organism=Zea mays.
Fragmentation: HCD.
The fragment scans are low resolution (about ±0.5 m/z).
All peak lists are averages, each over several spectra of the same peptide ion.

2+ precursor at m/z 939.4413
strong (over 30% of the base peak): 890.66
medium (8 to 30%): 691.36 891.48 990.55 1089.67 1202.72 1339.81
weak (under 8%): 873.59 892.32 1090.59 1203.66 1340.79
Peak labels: y_8 891.48, y_9 990.55, y_10 1089.67, y_11 1202.72, y_12 1339.81, y_8-H2O 873.59, b_7-H3PO4 691.36, prec-H3PO4²⁺ 890.66, y_8 M+1 892.32, y_10 M+1 1090.59, y_11 M+1 1203.66
Candidate: KGS[+79.9663]ADHLVVNIGSESER (good, 90%)
Mods: phosphorylation on S3 | Theoretical neutral mass: 1876.8680 Da | Matched intensity: 99% | Cleavages seen: 5 of 16 | Residues whose order the peaks leave open: K1-D5, N10-R17